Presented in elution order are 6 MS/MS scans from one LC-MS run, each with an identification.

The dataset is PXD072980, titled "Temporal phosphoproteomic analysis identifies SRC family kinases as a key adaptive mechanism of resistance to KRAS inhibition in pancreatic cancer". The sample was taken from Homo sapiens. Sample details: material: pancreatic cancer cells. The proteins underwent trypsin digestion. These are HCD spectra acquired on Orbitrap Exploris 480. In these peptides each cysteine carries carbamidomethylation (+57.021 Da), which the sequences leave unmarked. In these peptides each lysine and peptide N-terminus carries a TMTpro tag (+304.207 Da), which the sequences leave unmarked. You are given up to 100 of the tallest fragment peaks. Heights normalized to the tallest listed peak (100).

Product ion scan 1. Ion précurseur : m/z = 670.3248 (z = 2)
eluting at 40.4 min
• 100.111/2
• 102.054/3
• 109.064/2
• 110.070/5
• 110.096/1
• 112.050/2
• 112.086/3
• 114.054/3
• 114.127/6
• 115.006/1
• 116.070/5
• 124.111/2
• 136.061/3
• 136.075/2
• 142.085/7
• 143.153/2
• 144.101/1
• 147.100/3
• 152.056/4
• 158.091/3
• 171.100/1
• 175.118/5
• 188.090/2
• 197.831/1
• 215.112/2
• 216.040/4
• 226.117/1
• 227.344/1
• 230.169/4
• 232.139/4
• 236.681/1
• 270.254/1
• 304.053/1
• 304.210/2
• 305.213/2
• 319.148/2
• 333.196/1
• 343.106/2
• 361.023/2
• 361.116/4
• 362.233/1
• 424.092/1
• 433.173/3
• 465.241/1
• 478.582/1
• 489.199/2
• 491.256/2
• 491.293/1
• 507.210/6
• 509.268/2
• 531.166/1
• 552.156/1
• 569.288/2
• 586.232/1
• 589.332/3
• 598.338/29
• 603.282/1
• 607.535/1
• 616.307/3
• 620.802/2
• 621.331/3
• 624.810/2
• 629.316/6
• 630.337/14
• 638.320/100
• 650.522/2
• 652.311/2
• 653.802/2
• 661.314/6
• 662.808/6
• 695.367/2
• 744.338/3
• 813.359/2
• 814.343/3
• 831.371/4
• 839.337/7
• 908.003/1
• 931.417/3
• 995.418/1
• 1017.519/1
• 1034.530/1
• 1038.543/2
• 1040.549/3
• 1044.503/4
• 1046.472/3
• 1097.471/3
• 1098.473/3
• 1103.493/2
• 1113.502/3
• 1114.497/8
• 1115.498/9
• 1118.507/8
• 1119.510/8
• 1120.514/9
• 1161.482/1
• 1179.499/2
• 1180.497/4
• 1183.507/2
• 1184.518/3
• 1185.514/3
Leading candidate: GM[+15.9949]SVY[+79.9663]GLGR (90%)
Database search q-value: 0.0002 | Observed mass: 1338.635 Da | Residues the ladder does not order: Y5-G6
Annotation: {"parent-CH4SO++": 638.320, "parent-H2O++": 661.314, "y1": 175.118, "y7": 831.371, "immonium Y(ph)": 216.040, "y2": 232.139, "b7-CH4SO": 1044.503, "b6-CH4SO": 931.417, "y7-NH3": 814.343, "y6": 744.338, "y1-NH3": 158.091, "immonium R-NH3": 112.086, "parent-H3PO4++": 621.331, "y2-NH3": 215.112, "whole tag": 305.213, "y7-H2O": 813.359, "immonium Y": 136.075, "b4": 695.367, "b2-H2O": 491.256, "b2": 509.268, "b6": 995.418, "b1": 362.233}

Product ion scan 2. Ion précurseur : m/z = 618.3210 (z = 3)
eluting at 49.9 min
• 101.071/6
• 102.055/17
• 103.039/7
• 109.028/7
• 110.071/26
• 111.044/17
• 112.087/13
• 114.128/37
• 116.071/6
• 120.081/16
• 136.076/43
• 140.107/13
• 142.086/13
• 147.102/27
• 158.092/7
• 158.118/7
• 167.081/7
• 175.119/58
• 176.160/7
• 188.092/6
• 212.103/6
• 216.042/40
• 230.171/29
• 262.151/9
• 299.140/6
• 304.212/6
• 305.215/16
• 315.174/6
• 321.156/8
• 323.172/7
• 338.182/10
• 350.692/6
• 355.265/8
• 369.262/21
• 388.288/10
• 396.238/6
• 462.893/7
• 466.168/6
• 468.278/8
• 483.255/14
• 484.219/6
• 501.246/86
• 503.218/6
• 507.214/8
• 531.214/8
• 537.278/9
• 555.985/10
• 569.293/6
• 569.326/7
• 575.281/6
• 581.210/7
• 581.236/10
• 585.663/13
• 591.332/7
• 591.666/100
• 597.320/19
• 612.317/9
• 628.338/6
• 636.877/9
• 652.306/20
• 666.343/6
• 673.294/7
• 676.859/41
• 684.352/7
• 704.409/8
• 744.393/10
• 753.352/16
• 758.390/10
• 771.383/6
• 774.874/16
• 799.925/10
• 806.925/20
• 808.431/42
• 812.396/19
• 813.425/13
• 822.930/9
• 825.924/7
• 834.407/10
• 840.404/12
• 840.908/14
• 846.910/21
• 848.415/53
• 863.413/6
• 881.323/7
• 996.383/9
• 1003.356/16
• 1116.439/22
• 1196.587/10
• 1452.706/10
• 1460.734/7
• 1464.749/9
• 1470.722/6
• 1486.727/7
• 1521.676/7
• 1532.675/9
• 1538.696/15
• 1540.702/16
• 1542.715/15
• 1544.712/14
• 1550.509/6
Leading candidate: KIY[+79.9663]SGDYYR (99%)
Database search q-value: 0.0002 | Observed mass: 1851.941 Da | Residues the ladder does not order: Y3-S4, G5-D6
Annotation: {"y3": 501.246, "y1": 175.119, "immonium Y": 136.076, "b6++": 676.859, "immonium Y(ph)": 216.042, "y8": 1116.439, "b1++": 369.262, "y7": 1003.356, "whole tag": 305.215, "parent-H3PO4+++": 585.663, "immonium R-NH3": 112.087, "b7++": 758.390, "y2": 338.182, "parent-H2O+++": 612.317, "y2-NH3": 321.156, "y5": 673.294, "y1-NH3": 158.092, "y3-NH3": 484.219}

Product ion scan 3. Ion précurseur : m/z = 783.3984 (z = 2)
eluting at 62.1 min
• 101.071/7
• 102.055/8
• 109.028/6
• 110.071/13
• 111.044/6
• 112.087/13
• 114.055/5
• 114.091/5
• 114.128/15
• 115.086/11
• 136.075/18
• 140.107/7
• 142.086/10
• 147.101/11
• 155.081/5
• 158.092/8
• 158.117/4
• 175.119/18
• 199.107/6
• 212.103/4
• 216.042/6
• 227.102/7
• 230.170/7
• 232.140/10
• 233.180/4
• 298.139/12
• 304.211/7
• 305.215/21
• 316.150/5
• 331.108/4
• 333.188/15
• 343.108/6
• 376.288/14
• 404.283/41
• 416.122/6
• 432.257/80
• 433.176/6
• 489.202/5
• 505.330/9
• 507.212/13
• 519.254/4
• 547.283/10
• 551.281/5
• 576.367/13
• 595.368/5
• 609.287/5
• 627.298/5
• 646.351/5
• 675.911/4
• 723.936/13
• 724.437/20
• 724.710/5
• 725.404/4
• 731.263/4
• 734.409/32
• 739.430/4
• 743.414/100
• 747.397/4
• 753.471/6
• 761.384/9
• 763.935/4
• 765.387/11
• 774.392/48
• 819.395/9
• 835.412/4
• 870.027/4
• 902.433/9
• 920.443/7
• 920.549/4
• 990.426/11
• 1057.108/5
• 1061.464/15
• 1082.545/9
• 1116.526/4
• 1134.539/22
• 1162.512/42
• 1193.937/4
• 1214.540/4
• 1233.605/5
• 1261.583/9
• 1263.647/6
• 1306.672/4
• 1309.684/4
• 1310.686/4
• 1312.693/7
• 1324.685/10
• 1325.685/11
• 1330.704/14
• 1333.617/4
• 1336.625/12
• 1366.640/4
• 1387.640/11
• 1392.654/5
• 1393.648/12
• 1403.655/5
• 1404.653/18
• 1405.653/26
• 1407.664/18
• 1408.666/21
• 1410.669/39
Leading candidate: VTAY[+79.9663]TVDVTGR (99%)
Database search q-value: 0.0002 | Observed mass: 1564.782 Da | Residues the ladder does not order: none
Annotation: {"y4": 432.257, "parent-H2O++": 774.392, "y10": 1162.512, "b1": 404.283, "parent-H3PO4++": 734.409, "b7": 1134.539, "whole tag": 305.215, "y1": 175.119, "immonium Y": 136.075, "y3": 333.188, "y9": 1061.464, "a1": 376.288, "b3": 576.367, "immonium R-NH3": 112.087, "int(TVD-H2O)": 298.139, "y8": 990.426, "y5": 547.283, "y2": 232.140, "b5-H2O": 902.433, "b2": 505.330, "b4": 819.395, "y1-NH3": 158.092, "b5": 920.443, "immonium Y(ph)": 216.042, "int(TAY[+79.9663])": 416.122, "b8": 1233.605, "y6": 646.351, "int(TVD)": 316.150, "y7": 747.397, "b7-H2O": 1116.526}

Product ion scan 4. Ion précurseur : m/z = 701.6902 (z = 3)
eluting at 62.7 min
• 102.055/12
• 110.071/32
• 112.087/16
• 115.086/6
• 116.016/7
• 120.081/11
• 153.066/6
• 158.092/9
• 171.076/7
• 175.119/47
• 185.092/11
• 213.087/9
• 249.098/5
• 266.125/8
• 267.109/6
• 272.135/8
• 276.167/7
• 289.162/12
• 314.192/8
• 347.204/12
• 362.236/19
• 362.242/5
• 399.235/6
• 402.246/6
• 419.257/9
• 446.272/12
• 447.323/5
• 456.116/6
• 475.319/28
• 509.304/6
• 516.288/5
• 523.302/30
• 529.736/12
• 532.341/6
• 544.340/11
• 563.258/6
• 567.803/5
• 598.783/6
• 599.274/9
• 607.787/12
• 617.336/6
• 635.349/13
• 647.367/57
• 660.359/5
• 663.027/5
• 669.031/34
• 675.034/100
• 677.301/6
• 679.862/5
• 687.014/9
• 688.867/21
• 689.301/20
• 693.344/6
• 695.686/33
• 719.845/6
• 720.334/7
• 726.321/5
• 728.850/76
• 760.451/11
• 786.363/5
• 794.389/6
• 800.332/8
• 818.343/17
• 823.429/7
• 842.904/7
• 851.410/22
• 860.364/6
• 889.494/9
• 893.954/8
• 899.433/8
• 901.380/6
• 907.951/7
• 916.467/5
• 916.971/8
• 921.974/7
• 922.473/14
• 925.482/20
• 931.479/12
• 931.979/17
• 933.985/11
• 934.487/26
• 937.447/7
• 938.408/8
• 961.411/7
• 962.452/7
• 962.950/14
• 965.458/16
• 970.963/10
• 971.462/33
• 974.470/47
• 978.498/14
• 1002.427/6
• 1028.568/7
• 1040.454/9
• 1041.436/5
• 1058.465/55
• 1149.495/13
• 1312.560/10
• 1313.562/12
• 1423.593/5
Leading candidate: NLDIERPTY[+79.9663]TNLNR (99%)
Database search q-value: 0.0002 | Observed mass: 2102.049 Da | Residues the ladder does not order: none
Annotation: {"y11++": 728.850, "b3": 647.367, "y8": 1058.465, "y1": 175.119, "parent-H3PO4+++": 669.031, "parent-H2O+++": 695.686, "b6++": 523.302, "b11++": 851.410, "immonium R-NH3": 112.087, "y9++": 607.787, "y8++": 529.736, "y2": 289.162, "immonium E": 102.055, "b4": 760.451, "b1": 419.257, "b5": 889.494, "y9-NH3++": 599.274, "y8-H2O": 1040.454, "y1-NH3": 158.092, "y2-NH3": 272.135, "b12-NH3++": 899.433, "b12++": 907.951, "y7": 961.411, "b6-NH3": 1028.568, "y13++": 842.904, "y11-NH3++": 720.334, "int(IER)": 399.235, "y3": 402.246, "y6": 860.364, "y11-H2O++": 719.845, "y5": 617.336, "y9-H2O++": 598.783, "b10++": 794.389, "b2": 532.341, "y8-NH3": 1041.436, "y4": 516.288, "y12++": 786.363}

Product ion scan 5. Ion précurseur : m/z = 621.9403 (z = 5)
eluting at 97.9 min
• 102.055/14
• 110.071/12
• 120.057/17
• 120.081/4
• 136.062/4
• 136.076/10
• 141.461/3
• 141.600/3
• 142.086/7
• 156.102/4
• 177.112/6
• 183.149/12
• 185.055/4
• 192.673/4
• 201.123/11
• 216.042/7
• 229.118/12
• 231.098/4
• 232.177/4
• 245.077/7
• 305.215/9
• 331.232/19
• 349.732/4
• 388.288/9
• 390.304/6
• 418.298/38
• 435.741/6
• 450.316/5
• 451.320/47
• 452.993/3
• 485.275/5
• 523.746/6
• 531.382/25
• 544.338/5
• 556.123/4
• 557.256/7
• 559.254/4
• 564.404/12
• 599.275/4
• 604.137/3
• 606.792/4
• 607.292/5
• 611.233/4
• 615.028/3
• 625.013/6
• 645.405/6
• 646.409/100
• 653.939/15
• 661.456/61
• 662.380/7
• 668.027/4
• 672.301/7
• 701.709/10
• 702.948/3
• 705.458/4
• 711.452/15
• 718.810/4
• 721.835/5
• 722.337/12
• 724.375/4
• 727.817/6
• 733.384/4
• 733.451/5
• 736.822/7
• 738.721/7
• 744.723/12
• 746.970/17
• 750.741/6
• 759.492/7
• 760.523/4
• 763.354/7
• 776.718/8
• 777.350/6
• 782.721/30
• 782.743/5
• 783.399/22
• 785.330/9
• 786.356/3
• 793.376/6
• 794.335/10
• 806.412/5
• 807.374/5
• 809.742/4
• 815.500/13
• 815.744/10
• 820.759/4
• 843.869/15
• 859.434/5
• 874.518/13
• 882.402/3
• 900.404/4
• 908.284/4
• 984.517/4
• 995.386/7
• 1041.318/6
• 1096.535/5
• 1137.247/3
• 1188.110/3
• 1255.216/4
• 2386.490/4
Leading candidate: LLDIDETEY[+79.9663]HADGGKVPIK (90%); alternatively LLDIDET[+79.9663]EYHADGGKVPIK (10%)
Observed mass: 3104.665 Da | Residues the ladder does not order: G13-K15
Annotation (best match): {"b3": 646.409, "y3": 661.456, "y1": 451.320, "b1": 418.298, "b15+++": 782.721, "b2": 531.382, "y3++": 331.232, "y9++": 746.970, "y8++": 711.452, "y7++": 653.939, "immonium E": 102.055, "y10++": 815.500, "b5": 874.518, "int(LD)": 229.118, "y2": 564.404, "immonium H": 110.071, "y14+++": 744.723, "int(LD-CO)": 201.123, "b16+++": 815.744, "y13+++": 701.709, "immonium Y": 136.076, "whole tag": 305.215, "int(DGGK)": 662.380, "int(DE)": 245.077, "b4": 759.492, "immonium Y(ph)": 216.042, "a1": 390.304, "y11+++": 625.013, "b10++": 807.374, "b12++": 900.404, "int(ET)": 231.098, "y4": 760.523, "y12+++": 668.027, "y16+++": 820.759}

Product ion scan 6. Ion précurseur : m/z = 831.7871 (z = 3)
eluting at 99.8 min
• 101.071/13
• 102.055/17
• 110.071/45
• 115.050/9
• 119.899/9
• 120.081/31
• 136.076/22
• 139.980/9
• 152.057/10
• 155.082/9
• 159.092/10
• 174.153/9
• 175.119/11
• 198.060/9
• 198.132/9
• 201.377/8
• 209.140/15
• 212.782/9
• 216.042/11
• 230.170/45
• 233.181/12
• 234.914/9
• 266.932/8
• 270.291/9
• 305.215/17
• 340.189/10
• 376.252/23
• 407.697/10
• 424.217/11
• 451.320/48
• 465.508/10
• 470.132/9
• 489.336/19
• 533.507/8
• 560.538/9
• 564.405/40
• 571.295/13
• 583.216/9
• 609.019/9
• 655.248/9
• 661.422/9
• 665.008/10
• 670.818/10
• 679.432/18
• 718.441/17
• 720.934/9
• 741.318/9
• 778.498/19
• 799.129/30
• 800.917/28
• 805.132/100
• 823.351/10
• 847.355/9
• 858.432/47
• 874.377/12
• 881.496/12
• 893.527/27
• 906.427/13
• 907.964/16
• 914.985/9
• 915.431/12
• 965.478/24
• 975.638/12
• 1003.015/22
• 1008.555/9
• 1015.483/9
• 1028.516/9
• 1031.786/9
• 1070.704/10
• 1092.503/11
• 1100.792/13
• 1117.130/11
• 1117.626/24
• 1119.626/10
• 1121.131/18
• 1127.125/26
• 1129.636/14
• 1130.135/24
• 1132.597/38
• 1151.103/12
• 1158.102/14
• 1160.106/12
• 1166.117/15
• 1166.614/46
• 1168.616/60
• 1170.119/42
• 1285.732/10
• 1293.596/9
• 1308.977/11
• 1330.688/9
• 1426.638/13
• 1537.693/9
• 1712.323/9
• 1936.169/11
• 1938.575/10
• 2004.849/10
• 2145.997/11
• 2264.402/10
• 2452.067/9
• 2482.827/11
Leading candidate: AIY[+79.9663]SSFKDDVDLK (99%)
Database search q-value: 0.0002 | Observed mass: 2492.339 Da | Residues the ladder does not order: none
Annotation: {"y1": 451.320, "b9++": 858.432, "y2": 564.405, "immonium F": 120.081, "parent-H3PO4+++": 799.129, "b8++": 800.917, "y5": 893.527, "b11++": 965.478, "b1": 376.252, "y11++": 1003.015, "immonium Y": 136.076, "b2": 489.336, "y4": 778.498, "y3": 679.432, "whole tag": 305.215, "b10++": 907.964, "b5": 906.427, "y10++": 881.496, "immonium Y(ph)": 216.042, "y3-H2O": 661.422, "y7++": 720.934, "y6": 1008.555}